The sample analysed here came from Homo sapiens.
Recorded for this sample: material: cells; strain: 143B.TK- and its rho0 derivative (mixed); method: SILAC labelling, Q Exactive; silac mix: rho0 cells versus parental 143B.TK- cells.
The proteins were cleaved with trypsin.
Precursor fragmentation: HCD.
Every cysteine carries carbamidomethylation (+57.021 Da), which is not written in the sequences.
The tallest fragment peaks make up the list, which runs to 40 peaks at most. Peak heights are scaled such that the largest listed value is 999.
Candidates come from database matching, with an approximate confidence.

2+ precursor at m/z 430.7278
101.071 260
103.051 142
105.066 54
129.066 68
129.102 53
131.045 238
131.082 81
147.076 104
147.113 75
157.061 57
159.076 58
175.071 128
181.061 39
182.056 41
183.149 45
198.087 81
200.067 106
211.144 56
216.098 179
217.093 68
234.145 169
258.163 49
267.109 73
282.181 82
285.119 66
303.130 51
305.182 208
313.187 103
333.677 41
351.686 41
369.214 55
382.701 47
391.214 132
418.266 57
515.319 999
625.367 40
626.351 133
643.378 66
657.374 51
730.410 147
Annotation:
y1 147.113
y2 234.145
y3 305.182
y4 418.266
y5 515.319
y5²⁺ 258.163
y6 643.378
y7 730.410
b1 131.045
y1-H2O 129.102
y6-H2O 625.367
y6-NH3 626.351
y6-H2O²⁺ 313.187
b2-H2O 200.067
a1 103.051
int AS-CO 131.082
int AS 159.076
int PL-CO 183.149
int SQ-H2O 198.087
int PL 211.144
int SQ 216.098
int PLA 282.181
int PLAS 369.214
imm Q 101.071
Proposed peptide: [+43.0058]-SSQPLASK, probability 99%
Formula: C35H61N11O14
Mass error: +1.3 ppm
Bond coverage: 7 of 7
Protein match: High mobility group protein HMG-I/HMG-Y (HMGA1, P17096)
Location: 8-15
Species: Homo sapiens
Precursor neutral mass: 859.441 Da
Residues the ladder does not order: none